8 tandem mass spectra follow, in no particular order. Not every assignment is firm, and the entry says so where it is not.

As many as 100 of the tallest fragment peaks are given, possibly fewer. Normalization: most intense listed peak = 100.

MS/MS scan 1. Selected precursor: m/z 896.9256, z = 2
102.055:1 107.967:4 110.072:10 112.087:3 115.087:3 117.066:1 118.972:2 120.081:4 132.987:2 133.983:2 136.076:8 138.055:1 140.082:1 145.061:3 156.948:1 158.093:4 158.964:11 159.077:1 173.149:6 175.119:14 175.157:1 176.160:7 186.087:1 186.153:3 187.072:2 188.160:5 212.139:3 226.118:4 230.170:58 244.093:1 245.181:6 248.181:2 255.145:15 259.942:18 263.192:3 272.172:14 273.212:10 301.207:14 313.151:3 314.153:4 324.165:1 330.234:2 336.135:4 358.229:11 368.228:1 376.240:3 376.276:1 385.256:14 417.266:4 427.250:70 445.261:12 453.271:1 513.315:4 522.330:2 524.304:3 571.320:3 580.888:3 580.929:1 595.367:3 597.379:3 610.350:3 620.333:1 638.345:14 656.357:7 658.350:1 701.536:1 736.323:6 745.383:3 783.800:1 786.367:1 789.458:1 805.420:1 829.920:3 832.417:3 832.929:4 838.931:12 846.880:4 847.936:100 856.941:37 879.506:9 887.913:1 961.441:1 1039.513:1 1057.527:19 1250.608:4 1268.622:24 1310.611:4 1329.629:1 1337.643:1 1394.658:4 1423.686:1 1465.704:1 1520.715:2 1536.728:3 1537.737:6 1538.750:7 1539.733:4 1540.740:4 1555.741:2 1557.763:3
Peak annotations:
m/z 102.055: E immonium
m/z 112.087: R-NH3 immonium
m/z 117.066: internal-SG-CO
m/z 145.061: internal-SG
m/z 158.093: y1-NH3
m/z 159.077: internal-GE-CO
m/z 175.119: y1
m/z 187.072: internal-GE
m/z 226.118: internal-PQ
m/z 230.170: whole tag
m/z 255.145: y2-NH3
m/z 272.172: y2
m/z 273.212: a1
m/z 301.207: b1
m/z 313.151: internal-PQS
m/z 330.234: a2
m/z 358.229: b2
m/z 368.228: y3-NH3
m/z 385.256: y3
m/z 427.250: b3-H3PO4
m/z 524.304: b4-H3PO4
m/z 571.320: y5
m/z 638.345: b5-H3PO4
m/z 658.350: y6
m/z 736.323: b5
m/z 745.383: y7
m/z 832.417: y8
m/z 847.936: prec-H3PO4²⁺
m/z 887.913: prec-H2O²⁺
m/z 961.441: b7
m/z 1039.513: y10-H2O
m/z 1057.527: y10
m/z 1250.608: y12-H2O
m/z 1268.622: y12
m/z 1310.611: b12-H3PO4
m/z 1337.643: y13-H3PO4
m/z 1394.658: y14-H3PO4
Likeliest peptide: [TMT6plex]-AGS[Phospho]PNPQSSSGELPR
How sure: very strong

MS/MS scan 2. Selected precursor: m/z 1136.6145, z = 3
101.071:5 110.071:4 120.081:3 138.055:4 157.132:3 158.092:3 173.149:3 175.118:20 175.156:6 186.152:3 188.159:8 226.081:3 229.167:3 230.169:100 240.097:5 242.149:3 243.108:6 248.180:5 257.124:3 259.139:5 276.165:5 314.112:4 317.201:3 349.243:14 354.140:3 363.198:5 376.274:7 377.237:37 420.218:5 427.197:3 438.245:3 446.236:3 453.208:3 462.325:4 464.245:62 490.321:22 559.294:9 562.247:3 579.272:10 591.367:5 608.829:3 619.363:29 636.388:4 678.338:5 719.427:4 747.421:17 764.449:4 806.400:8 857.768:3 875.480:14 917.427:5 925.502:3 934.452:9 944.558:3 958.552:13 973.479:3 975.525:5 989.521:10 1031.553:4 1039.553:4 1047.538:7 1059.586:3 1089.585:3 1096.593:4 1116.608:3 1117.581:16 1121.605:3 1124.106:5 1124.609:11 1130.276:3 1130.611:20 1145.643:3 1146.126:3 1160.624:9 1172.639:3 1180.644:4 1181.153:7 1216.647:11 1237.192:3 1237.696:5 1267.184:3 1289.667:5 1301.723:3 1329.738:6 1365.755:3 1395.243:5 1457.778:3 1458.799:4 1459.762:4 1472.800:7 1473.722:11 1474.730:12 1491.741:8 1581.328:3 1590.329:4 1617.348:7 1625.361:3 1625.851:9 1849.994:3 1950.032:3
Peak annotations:
m/z 101.071: Q immonium
m/z 120.081: F immonium
m/z 158.092: y1-NH3
m/z 175.118: y1
m/z 230.169: whole tag
m/z 259.139: y2-NH3
m/z 276.165: y2
m/z 349.243: a1
m/z 377.237: b1
m/z 462.325: a2
m/z 490.321: b2
m/z 591.367: a3
m/z 619.363: b3
m/z 719.427: a4
m/z 747.421: b4
m/z 875.480: b5
m/z 958.552: b12²⁺
m/z 989.521: b6
m/z 1089.585: a7
m/z 1117.581: b7
m/z 1130.276: prec-NH3³⁺
m/z 1130.611: prec-NH3³⁺ isotope
m/z 1216.647: b8
m/z 1329.738: b9
m/z 1457.778: b10
m/z 1473.722: y12-NH3
m/z 1474.730: y12-NH3 isotope
Likeliest peptide: [TMT6plex]-FLEQQNQVLQTK[TMT6plex]WELLQQ[Deamidated]VDTTTR with an M+2 precursor
How sure: weak
Next best: [TMT6plex]-FLEQQNQVLQTK[TMT6plex]WELLQ[Deamidated]QVDTTTR with an M+2 precursor (weak); [TMT6plex]-FLEQQNQVLQTK[TMT6plex]WELLQQVDTTTR with an M+3 precursor (very weak)

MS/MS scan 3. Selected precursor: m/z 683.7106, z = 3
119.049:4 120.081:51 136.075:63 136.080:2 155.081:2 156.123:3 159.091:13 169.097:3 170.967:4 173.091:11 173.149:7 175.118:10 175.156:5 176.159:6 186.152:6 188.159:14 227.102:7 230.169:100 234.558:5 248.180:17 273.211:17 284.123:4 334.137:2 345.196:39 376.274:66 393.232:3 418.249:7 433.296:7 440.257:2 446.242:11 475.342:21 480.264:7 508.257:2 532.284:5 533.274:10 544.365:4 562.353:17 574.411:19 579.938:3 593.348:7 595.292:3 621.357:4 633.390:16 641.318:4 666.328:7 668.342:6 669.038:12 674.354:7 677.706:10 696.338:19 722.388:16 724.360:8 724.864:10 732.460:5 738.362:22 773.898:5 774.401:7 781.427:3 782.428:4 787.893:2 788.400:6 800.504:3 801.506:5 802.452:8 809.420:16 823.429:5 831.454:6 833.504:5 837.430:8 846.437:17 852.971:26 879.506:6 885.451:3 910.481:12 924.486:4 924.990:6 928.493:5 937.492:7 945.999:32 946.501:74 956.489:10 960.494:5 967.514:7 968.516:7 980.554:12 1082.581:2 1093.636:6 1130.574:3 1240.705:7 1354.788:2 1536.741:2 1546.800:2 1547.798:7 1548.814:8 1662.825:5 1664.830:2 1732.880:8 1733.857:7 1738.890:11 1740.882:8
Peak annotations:
m/z 120.081: F immonium
m/z 136.075: Y immonium
m/z 230.169: whole tag
m/z 345.196: b1
m/z 376.274: y1
m/z 418.249: a2
m/z 440.257: y6²⁺
m/z 446.242: b2
m/z 475.342: y2
m/z 533.274: b3
m/z 574.411: y3
m/z 668.342: a4
m/z 677.706: prec-H2O³⁺
m/z 696.338: b4
m/z 781.427: a5
m/z 802.452: y12²⁺
m/z 809.420: b5
m/z 852.971: y13²⁺
m/z 879.506: y6
m/z 928.493: a6
m/z 956.489: b6
m/z 980.554: y7
m/z 1093.636: y8
m/z 1240.705: y9
Likeliest peptide: [TMT6plex]-DTSYLFITGPEVVK[TMT6plex] plus a sodium ion in place of a proton (+21.982 Da), site not determined
How sure: strong

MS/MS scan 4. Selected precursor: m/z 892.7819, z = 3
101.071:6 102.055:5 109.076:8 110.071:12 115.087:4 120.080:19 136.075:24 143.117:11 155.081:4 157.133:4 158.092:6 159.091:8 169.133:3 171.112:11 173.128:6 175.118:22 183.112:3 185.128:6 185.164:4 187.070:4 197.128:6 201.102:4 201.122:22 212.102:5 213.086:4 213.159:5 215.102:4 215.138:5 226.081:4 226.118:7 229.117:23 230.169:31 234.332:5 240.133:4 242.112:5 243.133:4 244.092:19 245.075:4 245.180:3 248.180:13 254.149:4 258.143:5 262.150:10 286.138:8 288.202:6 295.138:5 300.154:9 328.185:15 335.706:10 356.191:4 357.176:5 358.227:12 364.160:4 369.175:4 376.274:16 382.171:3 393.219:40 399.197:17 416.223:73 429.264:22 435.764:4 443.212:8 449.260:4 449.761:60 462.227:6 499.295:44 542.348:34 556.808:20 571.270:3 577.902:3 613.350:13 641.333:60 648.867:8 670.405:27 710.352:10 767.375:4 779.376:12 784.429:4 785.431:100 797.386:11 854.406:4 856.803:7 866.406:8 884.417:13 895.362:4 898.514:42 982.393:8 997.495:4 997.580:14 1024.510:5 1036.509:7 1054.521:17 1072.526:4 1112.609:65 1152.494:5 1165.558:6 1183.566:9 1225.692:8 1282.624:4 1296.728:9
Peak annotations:
m/z 101.071: Q immonium
m/z 102.055: E immonium
m/z 143.117: internal-AV-CO
m/z 155.081: internal-PG
m/z 157.133: internal-AL-CO
m/z 158.092: y1-NH3
m/z 171.112: internal-AV
m/z 173.128: internal-LS-CO
m/z 175.118: y1
m/z 183.112: internal-LS-H2O
m/z 185.128: internal-AL
m/z 185.164: internal-LV-CO
m/z 187.070: internal-EG
m/z 201.122: internal-LS
m/z 213.159: internal-LV
m/z 215.102: internal-VD
m/z 226.118: internal-PQ
m/z 229.117: internal-DL
m/z 230.169: whole tag
m/z 240.133: internal-GLS-H2O
m/z 242.112: internal-PGS
m/z 244.092: internal-QD
m/z 258.143: internal-GLS
m/z 262.150: y2
m/z 286.138: internal-VEG
m/z 300.154: internal-DLA
m/z 328.185: internal-DLV
m/z 357.176: internal-LQD
m/z 358.227: b1
m/z 399.197: y4-NH3
m/z 416.223: y4
m/z 429.264: b2
m/z 443.212: internal-DLVD
m/z 542.348: b3
m/z 641.333: y6
m/z 670.405: b4
m/z 710.352: y7-H3PO4
m/z 785.431: b5
m/z 797.386: y8-H3PO4
m/z 884.417: y9-H3PO4
m/z 895.362: y8
m/z 898.514: b6
m/z 982.393: y9
m/z 997.495: y10-H3PO4
m/z 997.580: b7
m/z 1054.521: y11-H3PO4
m/z 1112.609: b8
m/z 1152.494: y11
m/z 1183.566: y12-H3PO4
m/z 1225.692: b9
m/z 1282.624: y13-H3PO4
m/z 1296.728: b10
Likeliest peptide: [TMT6plex]-QALQDLVDLAVEGLSSS[Phospho]PQPGSR
How sure: strong

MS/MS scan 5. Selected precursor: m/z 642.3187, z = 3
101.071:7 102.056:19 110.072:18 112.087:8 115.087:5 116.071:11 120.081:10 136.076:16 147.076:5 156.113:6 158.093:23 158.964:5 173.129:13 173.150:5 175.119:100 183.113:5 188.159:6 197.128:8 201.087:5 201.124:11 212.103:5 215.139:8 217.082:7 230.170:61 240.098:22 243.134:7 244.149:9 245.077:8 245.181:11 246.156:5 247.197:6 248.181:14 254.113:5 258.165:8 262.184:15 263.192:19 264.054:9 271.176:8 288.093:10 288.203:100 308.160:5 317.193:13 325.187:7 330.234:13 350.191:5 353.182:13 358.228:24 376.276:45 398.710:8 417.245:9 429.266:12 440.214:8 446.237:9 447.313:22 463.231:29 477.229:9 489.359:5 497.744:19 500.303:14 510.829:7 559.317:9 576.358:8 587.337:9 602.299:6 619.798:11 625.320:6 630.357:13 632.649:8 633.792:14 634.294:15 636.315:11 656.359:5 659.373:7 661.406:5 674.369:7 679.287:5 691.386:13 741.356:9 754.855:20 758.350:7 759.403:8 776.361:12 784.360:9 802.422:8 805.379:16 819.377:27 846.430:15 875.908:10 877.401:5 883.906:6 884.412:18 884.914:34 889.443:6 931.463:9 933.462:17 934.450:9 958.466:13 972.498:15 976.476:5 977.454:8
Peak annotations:
m/z 101.071: Q immonium
m/z 102.056: E immonium
m/z 112.087: R-NH3 immonium
m/z 158.093: y1-NH3
m/z 175.119: y1
m/z 230.170: whole tag
m/z 271.176: y2-NH3
m/z 288.203: y2
m/z 330.234: a1
m/z 358.228: b1
m/z 417.245: y3
m/z 429.266: b2
m/z 440.214: y7-H2O²⁺
m/z 497.744: y8²⁺
m/z 500.303: b3
m/z 587.337: b4
m/z 636.315: prec-H2O³⁺
m/z 656.359: b5-H2O
m/z 659.373: y5
m/z 674.369: b5
m/z 784.360: y14²⁺
m/z 802.422: b6
m/z 931.463: b7
m/z 976.476: y8-H2O
m/z 977.454: y8-NH3
Likeliest peptide: [TMT6plex]-QAASSQEPSELEELR, carrying a sodium ion in place of a proton (+21.982 Da) at an undetermined site
How sure: strong

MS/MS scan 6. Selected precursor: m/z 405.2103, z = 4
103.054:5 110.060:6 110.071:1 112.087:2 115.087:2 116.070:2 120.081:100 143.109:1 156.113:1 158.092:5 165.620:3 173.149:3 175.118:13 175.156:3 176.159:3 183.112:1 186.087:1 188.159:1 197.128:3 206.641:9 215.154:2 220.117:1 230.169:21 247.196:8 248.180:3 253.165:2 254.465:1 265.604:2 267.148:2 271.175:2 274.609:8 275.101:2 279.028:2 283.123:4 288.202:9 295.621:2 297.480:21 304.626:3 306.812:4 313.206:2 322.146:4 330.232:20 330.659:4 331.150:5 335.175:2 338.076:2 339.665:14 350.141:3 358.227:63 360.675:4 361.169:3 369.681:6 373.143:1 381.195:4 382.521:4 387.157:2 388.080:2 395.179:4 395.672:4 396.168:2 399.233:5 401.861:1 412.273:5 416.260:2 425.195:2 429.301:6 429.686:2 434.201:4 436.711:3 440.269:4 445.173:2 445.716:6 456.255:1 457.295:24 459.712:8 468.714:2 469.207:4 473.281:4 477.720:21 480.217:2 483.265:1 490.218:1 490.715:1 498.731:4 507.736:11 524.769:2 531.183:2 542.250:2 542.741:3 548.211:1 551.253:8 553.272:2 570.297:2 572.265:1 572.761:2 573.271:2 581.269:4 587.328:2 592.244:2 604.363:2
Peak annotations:
m/z 112.087: R-NH3 immonium
m/z 120.081: F immonium
m/z 158.092: y1-NH3
m/z 175.118: y1
m/z 186.087: internal-GQ
m/z 230.169: whole tag
m/z 271.175: y2-NH3
m/z 288.202: y2
m/z 330.232: a1
m/z 358.227: b1
m/z 399.233: y3-NH3
m/z 416.260: y3
m/z 425.195: y7-H2O²⁺
m/z 429.301: a2
m/z 434.201: y7²⁺
m/z 440.269: b2-NH3
m/z 456.255: y4-NH3
m/z 457.295: b2
m/z 473.281: y4
m/z 498.731: y8-H2O²⁺
m/z 507.736: y8²⁺
m/z 570.297: y5-NH3
m/z 572.265: y9-H2O²⁺
m/z 572.761: y9-NH3²⁺
m/z 581.269: y9²⁺
m/z 587.328: y5
m/z 604.363: b3
Likeliest peptide: [TMT6plex]-QVFFELNGQLR with a calcium ion in place of two protons (+37.947 Da) (unlocalised)
How sure: strong

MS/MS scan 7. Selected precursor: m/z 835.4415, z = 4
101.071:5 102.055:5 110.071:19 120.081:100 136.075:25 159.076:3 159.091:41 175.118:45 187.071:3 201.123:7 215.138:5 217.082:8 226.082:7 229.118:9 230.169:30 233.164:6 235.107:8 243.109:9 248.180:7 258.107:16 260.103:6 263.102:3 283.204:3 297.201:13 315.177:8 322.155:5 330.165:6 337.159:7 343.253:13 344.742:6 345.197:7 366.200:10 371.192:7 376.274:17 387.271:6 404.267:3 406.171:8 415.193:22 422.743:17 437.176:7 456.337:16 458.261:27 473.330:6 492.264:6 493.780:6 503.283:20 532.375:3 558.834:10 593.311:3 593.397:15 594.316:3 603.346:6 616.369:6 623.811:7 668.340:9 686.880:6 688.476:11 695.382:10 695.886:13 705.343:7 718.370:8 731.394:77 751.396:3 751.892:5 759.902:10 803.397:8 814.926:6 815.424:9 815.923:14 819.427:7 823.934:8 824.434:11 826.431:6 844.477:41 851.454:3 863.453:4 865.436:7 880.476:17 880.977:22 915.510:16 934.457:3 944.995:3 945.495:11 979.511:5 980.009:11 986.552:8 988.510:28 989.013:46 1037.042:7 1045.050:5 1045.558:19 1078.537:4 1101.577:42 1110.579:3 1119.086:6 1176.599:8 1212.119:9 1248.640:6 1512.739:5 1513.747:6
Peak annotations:
m/z 101.071: Q immonium
m/z 102.055: E immonium
m/z 120.081: F immonium
m/z 159.076: internal-AD-CO
m/z 175.118: y1
m/z 187.071: internal-AD
m/z 201.123: internal-LS
m/z 217.082: internal-SE
m/z 229.118: internal-LD
m/z 230.169: whole tag
m/z 235.107: internal-DF-CO
m/z 258.107: internal-QE
m/z 263.102: internal-DF
m/z 330.165: internal-LSE
m/z 343.253: b1
m/z 344.742: y3²⁺
m/z 371.192: internal-ELQ
m/z 458.261: y5-NH3²⁺
m/z 493.780: y6-NH3²⁺
m/z 503.283: b2
m/z 558.834: y7²⁺
m/z 616.369: b3
m/z 688.476: y3
m/z 695.382: y10²⁺
m/z 695.886: y10²⁺ isotope
m/z 731.394: b4
m/z 751.396: y11-NH3²⁺
m/z 751.892: y11-NH3²⁺ isotope
m/z 759.902: y11²⁺
m/z 814.926: y12-H2O²⁺
m/z 815.424: y12-NH3²⁺
m/z 815.923: y12-NH3²⁺ isotope
m/z 823.934: y12²⁺
m/z 824.434: y12²⁺ isotope
m/z 844.477: b5
m/z 880.476: y13²⁺
m/z 880.977: y13²⁺ isotope
m/z 915.510: b6
m/z 944.995: y14²⁺
m/z 945.495: y23³⁺
m/z 979.511: y15-H2O²⁺
m/z 980.009: y15-NH3²⁺
m/z 986.552: b7
m/z 988.510: y15²⁺
m/z 989.013: y15²⁺ isotope
m/z 1045.050: y16²⁺
m/z 1045.558: y16²⁺ isotope
m/z 1101.577: b8
m/z 1248.640: b9
Likeliest peptide: [TMT6plex]-LC[Carbamidomethyl]LDLAADFLSELQEGSELAEDK[TMT6plex]RR with an M+2 precursor
How sure: very strong

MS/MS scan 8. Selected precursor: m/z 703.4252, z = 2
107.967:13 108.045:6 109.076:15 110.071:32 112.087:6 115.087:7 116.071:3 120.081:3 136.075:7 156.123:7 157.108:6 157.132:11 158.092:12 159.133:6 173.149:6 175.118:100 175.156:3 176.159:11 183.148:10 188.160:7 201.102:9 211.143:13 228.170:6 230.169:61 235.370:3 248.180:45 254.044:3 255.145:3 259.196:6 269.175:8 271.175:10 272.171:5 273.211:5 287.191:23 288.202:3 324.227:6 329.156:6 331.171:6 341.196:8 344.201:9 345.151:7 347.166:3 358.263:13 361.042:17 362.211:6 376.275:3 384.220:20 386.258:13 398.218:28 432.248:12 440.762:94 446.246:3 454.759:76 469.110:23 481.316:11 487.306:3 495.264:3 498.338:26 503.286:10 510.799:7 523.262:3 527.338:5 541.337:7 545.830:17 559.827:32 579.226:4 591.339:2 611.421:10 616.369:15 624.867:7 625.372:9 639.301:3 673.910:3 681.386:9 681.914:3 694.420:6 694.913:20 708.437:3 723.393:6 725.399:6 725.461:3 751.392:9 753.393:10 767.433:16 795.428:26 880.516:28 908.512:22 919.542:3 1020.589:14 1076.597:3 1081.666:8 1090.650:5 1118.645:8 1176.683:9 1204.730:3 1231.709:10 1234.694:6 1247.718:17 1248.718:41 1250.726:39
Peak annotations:
m/z 110.071: H immonium
m/z 112.087: R-NH3 immonium
m/z 157.108: y1-H2O
m/z 158.092: y1-NH3
m/z 175.118: y1
m/z 183.148: internal-IP-CO
m/z 211.143: internal-IP
m/z 230.169: whole tag
m/z 259.196: a1
m/z 271.175: y2-NH3
m/z 287.191: b1
m/z 288.202: y2
m/z 324.227: internal-IPL
m/z 358.263: a2
m/z 386.258: b2
m/z 398.218: b5²⁺
m/z 446.246: b6-NH3²⁺
m/z 454.759: b6²⁺
m/z 481.316: y4-NH3
m/z 487.306: b3
m/z 498.338: y4
m/z 503.286: b7²⁺
m/z 510.799: y8²⁺
m/z 523.262: internal-TH[Carbamidomethyl]NI
m/z 559.827: b8²⁺
m/z 611.421: y5
m/z 616.369: b9²⁺
m/z 681.386: b4
m/z 694.420: prec-H2O²⁺
m/z 694.913: prec-NH3²⁺
m/z 708.437: y6-NH3
m/z 725.461: y6
m/z 767.433: a5
m/z 795.428: b5
m/z 880.516: a6
m/z 908.512: b6
m/z 919.542: y7
m/z 1020.589: y8
m/z 1090.650: a8
m/z 1118.645: b8
Likeliest peptide: [TMT6plex]-GVTH[Carbamidomethyl]NIPLLR
How sure: strong

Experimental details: The sample was obtained from Mus musculus. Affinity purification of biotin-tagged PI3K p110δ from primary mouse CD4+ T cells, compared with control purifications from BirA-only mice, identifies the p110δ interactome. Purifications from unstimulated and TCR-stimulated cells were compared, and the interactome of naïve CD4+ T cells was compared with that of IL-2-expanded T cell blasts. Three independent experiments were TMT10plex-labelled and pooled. Sample conditions: material: CD4+ T cell blasts; extract: streptavidin affinity purification; mixed: p110δ-AviTag vs control pull-down, unstimulated vs TCR-stimulated. Enzyme used for proteolysis: trypsin. Fragmentation by HCD; spectra measured on Q Exactive Plus.